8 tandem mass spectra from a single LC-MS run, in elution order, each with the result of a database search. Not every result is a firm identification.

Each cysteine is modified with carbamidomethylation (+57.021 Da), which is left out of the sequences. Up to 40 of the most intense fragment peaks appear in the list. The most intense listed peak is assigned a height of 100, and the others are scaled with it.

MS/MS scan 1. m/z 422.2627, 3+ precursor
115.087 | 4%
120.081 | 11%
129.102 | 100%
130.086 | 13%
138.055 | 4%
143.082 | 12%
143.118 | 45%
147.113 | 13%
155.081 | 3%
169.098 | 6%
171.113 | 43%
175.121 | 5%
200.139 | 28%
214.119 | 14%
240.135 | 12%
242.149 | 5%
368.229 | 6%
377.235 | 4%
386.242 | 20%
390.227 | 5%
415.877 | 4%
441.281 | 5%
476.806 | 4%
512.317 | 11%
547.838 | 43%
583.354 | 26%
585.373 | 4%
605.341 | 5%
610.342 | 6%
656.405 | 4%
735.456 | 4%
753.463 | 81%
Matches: {"VAAAAKPAAKPAAK": "high"}
Modifications: none | Chemical formula: C57H101N17O15 | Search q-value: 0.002
Identified fragments:
115.087 | 4% "AA-CO internal"
120.081 | 11% "unknown"
129.102 | 100% "y1-H2O"
130.086 | 13% "y1-NH3"
138.055 | 4% "unknown"
143.082 | 12% "AA internal"
143.118 | 45% "a2"
147.113 | 13% "y1"
155.081 | 3% "unknown"
169.098 | 6% "PA internal"
171.113 | 43% "b2"
175.121 | 5% "unknown"
200.139 | 28% "y2-H2O"
214.119 | 14% "AAA internal"
240.135 | 12% "PAA internal"
242.149 | 5% "b3"
368.229 | 6% "y4-H2O"
377.235 | 4% "y8^2+"
386.242 | 20% "y4"
390.227 | 5% "unknown"
415.877 | 4% "unknown"
441.281 | 5% "y9^2+"
476.806 | 4% "y10^2+"
512.317 | 11% "b6"
547.838 | 43% "y12^2+"
583.354 | 26% "y13^2+"
585.373 | 4% "y6"
605.341 | 5% "unknown"
610.342 | 6% "unknown"
656.405 | 4% "y7"
735.456 | 4% "unknown"
753.463 | 81% "y8"

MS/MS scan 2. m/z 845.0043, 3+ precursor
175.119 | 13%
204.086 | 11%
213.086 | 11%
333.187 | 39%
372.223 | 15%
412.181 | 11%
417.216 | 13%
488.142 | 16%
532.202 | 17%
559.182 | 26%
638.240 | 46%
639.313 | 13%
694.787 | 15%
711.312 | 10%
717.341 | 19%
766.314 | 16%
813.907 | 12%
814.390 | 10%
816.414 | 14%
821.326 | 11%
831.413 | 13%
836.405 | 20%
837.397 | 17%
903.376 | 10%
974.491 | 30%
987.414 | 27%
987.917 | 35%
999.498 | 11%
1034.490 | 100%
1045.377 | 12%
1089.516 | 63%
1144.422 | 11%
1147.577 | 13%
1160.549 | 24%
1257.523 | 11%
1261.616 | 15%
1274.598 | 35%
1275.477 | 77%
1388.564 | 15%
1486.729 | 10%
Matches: {"APDCDPTQCVLPDCHCSADGTR isolated at M+1": "fairly high"}
Modifications: only the fixed ones | Chemical formula: C98H154N32O39S4 | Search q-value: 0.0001
Identified fragments:
175.119 | 13% "y1"
204.086 | 11% "unknown"
213.086 | 11% "unknown"
333.187 | 39% "y3"
372.223 | 15% "unknown"
412.181 | 11% "unknown"
417.216 | 13% "unknown"
488.142 | 16% "PDCD internal"
532.202 | 17% "y9^2+"
559.182 | 26% "b5"
638.240 | 46% "y11^2+"
639.313 | 13% "unknown"
694.787 | 15% "y12^2+"
711.312 | 10% "unknown"
717.341 | 19% "unknown"
766.314 | 16% "y7"
813.907 | 12% "unknown"
814.390 | 10% "unknown"
816.414 | 14% "unknown"
821.326 | 11% "unknown"
831.413 | 13% "unknown"
836.405 | 20% "unknown"
837.397 | 17% "unknown"
903.376 | 10% "y8"
974.491 | 30% "unknown"
987.414 | 27% "y17^2+"
987.917 | 35% "y17^2+ 13C"
999.498 | 11% "unknown"
1034.490 | 100% "unknown"
1045.377 | 12% "b9"
1089.516 | 63% "unknown"
1144.422 | 11% "b10"
1147.577 | 13% "unknown"
1160.549 | 24% "unknown"
1257.523 | 11% "b11"
1261.616 | 15% "unknown"
1274.598 | 35% "unknown"
1275.477 | 77% "y11"
1388.564 | 15% "y12"
1486.729 | 10% "unknown"

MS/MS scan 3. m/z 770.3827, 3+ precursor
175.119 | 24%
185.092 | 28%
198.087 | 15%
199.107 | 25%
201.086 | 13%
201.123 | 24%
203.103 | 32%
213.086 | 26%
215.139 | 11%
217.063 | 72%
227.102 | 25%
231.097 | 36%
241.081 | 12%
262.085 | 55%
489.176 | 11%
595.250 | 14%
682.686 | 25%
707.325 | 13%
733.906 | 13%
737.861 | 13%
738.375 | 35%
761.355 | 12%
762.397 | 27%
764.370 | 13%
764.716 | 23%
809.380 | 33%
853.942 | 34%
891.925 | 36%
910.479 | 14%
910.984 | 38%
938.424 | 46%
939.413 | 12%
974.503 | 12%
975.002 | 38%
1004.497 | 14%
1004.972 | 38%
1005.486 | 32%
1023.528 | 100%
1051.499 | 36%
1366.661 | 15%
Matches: {"M(+15.99)NPEINIIAHENRVGPETEK isolated at M+2": "fairly high"}
Modifications: oxidation on M1 | Chemical formula: C97H159N29O34S | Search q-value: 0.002
Identified fragments:
175.119 | 24% "unknown"
185.092 | 28% "unknown"
198.087 | 15% "b2-CH4SO"
199.107 | 25% "unknown"
201.086 | 13% "unknown"
201.123 | 24% "unknown"
203.103 | 32% "unknown"
213.086 | 26% "unknown"
215.139 | 11% "unknown"
217.063 | 72% "unknown"
227.102 | 25% "unknown"
231.097 | 36% "unknown"
241.081 | 12% "unknown"
262.085 | 55% "b2"
489.176 | 11% "unknown"
595.250 | 14% "unknown"
682.686 | 25% "y18^3+"
707.325 | 13% "unknown"
733.906 | 13% "unknown"
737.861 | 13% "unknown"
738.375 | 35% "unknown"
761.355 | 12% "unknown"
762.397 | 27% "unknown"
764.370 | 13% "unknown"
764.716 | 23% "unknown"
809.380 | 33% "unknown"
853.942 | 34% "y15^2+"
891.925 | 36% "unknown"
910.479 | 14% "y16^2+"
910.984 | 38% "y16^2+ 13C"
938.424 | 46% "unknown"
939.413 | 12% "unknown"
974.503 | 12% "unknown"
975.002 | 38% "y17^2+"
1004.497 | 14% "unknown"
1004.972 | 38% "unknown"
1005.486 | 32% "unknown"
1023.528 | 100% "y18^2+"
1051.499 | 36% "unknown"
1366.661 | 15% "y12"

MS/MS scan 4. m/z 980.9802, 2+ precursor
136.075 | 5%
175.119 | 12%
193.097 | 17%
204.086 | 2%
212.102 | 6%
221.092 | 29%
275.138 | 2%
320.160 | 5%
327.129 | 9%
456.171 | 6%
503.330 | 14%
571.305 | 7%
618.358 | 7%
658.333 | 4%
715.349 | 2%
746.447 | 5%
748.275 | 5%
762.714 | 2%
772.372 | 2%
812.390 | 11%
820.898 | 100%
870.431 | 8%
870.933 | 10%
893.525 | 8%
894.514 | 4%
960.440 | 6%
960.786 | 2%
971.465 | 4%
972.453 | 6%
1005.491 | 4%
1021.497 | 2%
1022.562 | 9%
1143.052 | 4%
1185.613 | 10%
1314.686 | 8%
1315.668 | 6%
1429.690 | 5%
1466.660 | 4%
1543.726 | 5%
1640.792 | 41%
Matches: {"GYVPNDEYEFKDSLKR isolated at M+1": "high"}
Modifications: none | Chemical formula: C88H130N22O29 | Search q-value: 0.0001
Identified fragments:
136.075 | 5% "Y immonium"
175.119 | 12% "y1"
193.097 | 17% "a2"
204.086 | 2% "unknown"
212.102 | 6% "PN internal"
221.092 | 29% "b2"
275.138 | 2% "unknown"
320.160 | 5% "b3"
327.129 | 9% "PND internal"
456.171 | 6% "PNDE internal"
503.330 | 14% "y4"
571.305 | 7% "unknown"
618.358 | 7% "y5"
658.333 | 4% "unknown"
715.349 | 2% "y11^2+"
746.447 | 5% "y6"
748.275 | 5% "PNDEYE internal"
762.714 | 2% "unknown"
772.372 | 2% "y12^2+"
812.390 | 11% "y13-NH3^2+"
820.898 | 100% "y13^2+"
870.431 | 8% "y14^2+"
870.933 | 10% "y14^2+ 13C"
893.525 | 8% "y7"
894.514 | 4% "unknown"
960.440 | 6% "unknown"
960.786 | 2% "unknown"
971.465 | 4% "precursor-H2O^2+"
972.453 | 6% "unknown"
1005.491 | 4% "unknown"
1021.497 | 2% "unknown"
1022.562 | 9% "y8"
1143.052 | 4% "unknown"
1185.613 | 10% "y9"
1314.686 | 8% "unknown"
1315.668 | 6% "unknown"
1429.690 | 5% "y11"
1466.660 | 4% "unknown"
1543.726 | 5% "y12"
1640.792 | 41% "y13"

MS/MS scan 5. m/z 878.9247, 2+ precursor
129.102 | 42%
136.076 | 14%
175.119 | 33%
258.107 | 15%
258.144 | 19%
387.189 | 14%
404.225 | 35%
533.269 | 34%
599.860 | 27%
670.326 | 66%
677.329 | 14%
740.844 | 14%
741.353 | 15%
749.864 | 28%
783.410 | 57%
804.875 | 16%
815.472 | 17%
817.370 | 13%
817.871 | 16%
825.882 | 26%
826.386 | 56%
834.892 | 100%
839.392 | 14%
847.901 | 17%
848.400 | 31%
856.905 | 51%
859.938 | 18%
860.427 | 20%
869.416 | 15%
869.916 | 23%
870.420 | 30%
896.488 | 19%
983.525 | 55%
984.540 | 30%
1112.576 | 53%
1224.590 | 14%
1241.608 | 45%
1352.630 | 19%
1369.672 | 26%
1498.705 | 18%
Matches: {"SGIEQEESLLHESAAR isolated at M+1": "high"}
Modifications: none | Chemical formula: C72H118N22O29 | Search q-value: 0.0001
Identified fragments:
129.102 | 42% "unknown"
136.076 | 14% "unknown"
175.119 | 33% "y1"
258.107 | 15% "EQ internal"
258.144 | 19% "b3"
387.189 | 14% "b4"
404.225 | 35% "y4"
533.269 | 34% "y5"
599.860 | 27% "unknown"
670.326 | 66% "y6"
677.329 | 14% "unknown"
740.844 | 14% "y13-H2O^2+"
741.353 | 15% "y13-NH3^2+"
749.864 | 28% "y13^2+"
783.410 | 57% "y7"
804.875 | 16% "unknown"
815.472 | 17% "unknown"
817.370 | 13% "unknown"
817.871 | 16% "unknown"
825.882 | 26% "unknown"
826.386 | 56% "y15-NH3^2+"
834.892 | 100% "unknown"
839.392 | 14% "unknown"
847.901 | 17% "unknown"
848.400 | 31% "unknown"
856.905 | 51% "unknown"
859.938 | 18% "unknown"
860.427 | 20% "unknown"
869.416 | 15% "precursor-H2O^2+"
869.916 | 23% "precursor-NH3^2+"
870.420 | 30% "precursor-NH3^2+ 13C"
896.488 | 19% "y8"
983.525 | 55% "y9"
984.540 | 30% "unknown"
1112.576 | 53% "y10"
1224.590 | 14% "y11-NH3"
1241.608 | 45% "y11"
1352.630 | 19% "b12"
1369.672 | 26% "y12"
1498.705 | 18% "y13"

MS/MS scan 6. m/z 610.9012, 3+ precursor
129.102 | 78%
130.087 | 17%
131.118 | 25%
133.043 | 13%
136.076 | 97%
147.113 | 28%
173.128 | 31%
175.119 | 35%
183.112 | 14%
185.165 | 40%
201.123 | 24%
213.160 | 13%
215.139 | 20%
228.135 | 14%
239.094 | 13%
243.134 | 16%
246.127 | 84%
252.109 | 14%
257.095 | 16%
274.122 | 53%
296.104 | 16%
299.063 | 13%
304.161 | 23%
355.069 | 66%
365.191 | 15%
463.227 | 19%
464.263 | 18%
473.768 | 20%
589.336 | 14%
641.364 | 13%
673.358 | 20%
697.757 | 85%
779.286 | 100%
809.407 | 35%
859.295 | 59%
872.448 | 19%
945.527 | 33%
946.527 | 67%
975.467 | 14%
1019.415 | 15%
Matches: {"ICYPESFCCENSSR and a sodium ion in place of a proton (+21.982 Da), position not fixed by the fragments": "low"}
Identified fragments:
129.102 | 78% "unknown"
130.087 | 17% "unknown"
131.118 | 25% "unknown"
133.043 | 13% "C(cam) immonium"
136.076 | 97% "Y immonium"
147.113 | 28% "unknown"
173.128 | 31% "unknown"
175.119 | 35% "y1"
183.112 | 14% "unknown"
185.165 | 40% "unknown"
201.123 | 24% "unknown"
213.160 | 13% "unknown"
215.139 | 20% "unknown"
228.135 | 14% "unknown"
239.094 | 13% "unknown"
243.134 | 16% "unknown"
246.127 | 84% "a2"
252.109 | 14% "unknown"
257.095 | 16% "unknown"
274.122 | 53% "b2"
296.104 | 16% "unknown"
299.063 | 13% "unknown"
304.161 | 23% "unknown"
355.069 | 66% "unknown"
365.191 | 15% "unknown"
463.227 | 19% "y4"
464.263 | 18% "unknown"
473.768 | 20% "unknown"
589.336 | 14% "unknown"
641.364 | 13% "unknown"
673.358 | 20% "unknown"
697.757 | 85% "y11^2+"
779.286 | 100% "y12^2+"
809.407 | 35% "unknown"
859.295 | 59% "y13^2+"
872.448 | 19% "unknown"
945.527 | 33% "unknown"
946.527 | 67% "unknown"
975.467 | 14% "unknown"
1019.415 | 15% "unknown"

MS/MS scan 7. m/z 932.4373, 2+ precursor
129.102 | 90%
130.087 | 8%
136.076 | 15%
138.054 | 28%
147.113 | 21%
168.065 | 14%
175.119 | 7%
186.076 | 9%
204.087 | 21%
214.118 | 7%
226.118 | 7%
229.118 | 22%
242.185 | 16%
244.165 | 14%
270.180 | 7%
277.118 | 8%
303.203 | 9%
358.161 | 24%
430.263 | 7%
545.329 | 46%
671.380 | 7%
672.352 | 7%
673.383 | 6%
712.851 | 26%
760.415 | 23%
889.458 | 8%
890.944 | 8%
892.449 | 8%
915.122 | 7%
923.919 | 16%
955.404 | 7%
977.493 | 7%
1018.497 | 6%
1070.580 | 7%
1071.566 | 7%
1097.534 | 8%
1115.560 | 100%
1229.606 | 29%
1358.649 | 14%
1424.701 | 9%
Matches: {"LDEFENPEESGAPTSLK isolated at M+1": "high"}
Modifications: none | Chemical formula: C80H123N19O32 | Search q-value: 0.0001
Identified fragments:
129.102 | 90% "y1-H2O"
130.087 | 8% "y1-NH3"
136.076 | 15% "unknown"
138.054 | 28% "unknown"
147.113 | 21% "y1"
168.065 | 14% "unknown"
175.119 | 7% "unknown"
186.076 | 9% "unknown"
204.087 | 21% "unknown"
214.118 | 7% "unknown"
226.118 | 7% "GAP internal"
229.118 | 22% "b2"
242.185 | 16% "y2-H2O"
244.165 | 14% "unknown"
270.180 | 7% "unknown"
277.118 | 8% "EF internal"
303.203 | 9% "unknown"
358.161 | 24% "b3"
430.263 | 7% "y4-H2O"
545.329 | 46% "y5"
671.380 | 7% "unknown"
672.352 | 7% "unknown"
673.383 | 6% "y7"
712.851 | 26% "unknown"
760.415 | 23% "y8"
889.458 | 8% "y9"
890.944 | 8% "unknown"
892.449 | 8% "unknown"
915.122 | 7% "unknown"
923.919 | 16% "unknown"
955.404 | 7% "unknown"
977.493 | 7% "unknown"
1018.497 | 6% "y10"
1070.580 | 7% "unknown"
1071.566 | 7% "unknown"
1097.534 | 8% "y11-H2O"
1115.560 | 100% "y11"
1229.606 | 29% "y12"
1358.649 | 14% "y13"
1424.701 | 9% "unknown"

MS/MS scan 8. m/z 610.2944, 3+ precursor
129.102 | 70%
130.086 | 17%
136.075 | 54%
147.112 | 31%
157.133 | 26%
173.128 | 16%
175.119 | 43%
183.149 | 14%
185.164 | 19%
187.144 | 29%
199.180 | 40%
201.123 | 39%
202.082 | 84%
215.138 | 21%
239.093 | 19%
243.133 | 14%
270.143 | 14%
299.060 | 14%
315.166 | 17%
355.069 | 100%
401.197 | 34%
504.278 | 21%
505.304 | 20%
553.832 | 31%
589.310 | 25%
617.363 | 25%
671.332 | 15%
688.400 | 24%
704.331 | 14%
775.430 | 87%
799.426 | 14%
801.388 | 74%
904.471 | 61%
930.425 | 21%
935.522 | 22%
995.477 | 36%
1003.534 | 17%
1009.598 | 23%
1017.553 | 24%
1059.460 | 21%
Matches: {"IKN(+0.98)GEQVEEPDDWLR": "fairly high", "IKNGEQ(+0.98)VEEPDDWLR": "very low"}
Positional isomers that this scan does not fully resolve.
Modifications: deamidation on N3 | Chemical formula: C79H121N21O29 | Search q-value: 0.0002
Identified fragments under the best match:
129.102 | 70% "unknown"
130.086 | 17% "unknown"
136.075 | 54% "unknown"
147.112 | 31% "unknown"
157.133 | 26% "unknown"
173.128 | 16% "unknown"
175.119 | 43% "y1"
183.149 | 14% "unknown"
185.164 | 19% "unknown"
187.144 | 29% "unknown"
199.180 | 40% "unknown"
201.123 | 39% "unknown"
202.082 | 84% "unknown"
215.138 | 21% "unknown"
239.093 | 19% "unknown"
243.133 | 14% "unknown"
270.143 | 14% "unknown"
299.060 | 14% "unknown"
315.166 | 17% "unknown"
355.069 | 100% "unknown"
401.197 | 34% "y6^2+"
504.278 | 21% "unknown"
505.304 | 20% "unknown"
553.832 | 31% "unknown"
589.310 | 25% "y4"
617.363 | 25% "unknown"
671.332 | 15% "b6"
688.400 | 24% "unknown"
704.331 | 14% "y5"
775.430 | 87% "unknown"
799.426 | 14% "unknown"
801.388 | 74% "y6"
904.471 | 61% "unknown"
930.425 | 21% "y7"
935.522 | 22% "unknown"
995.477 | 36% "unknown"
1003.534 | 17% "unknown"
1009.598 | 23% "unknown"
1017.553 | 24% "unknown"
1059.460 | 21% "y8"

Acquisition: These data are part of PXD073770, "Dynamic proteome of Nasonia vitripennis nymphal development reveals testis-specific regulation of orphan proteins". Taxon: Nasonia vitripennis. Proteolysis: trypsin. Source instrument: Q Exactive HF.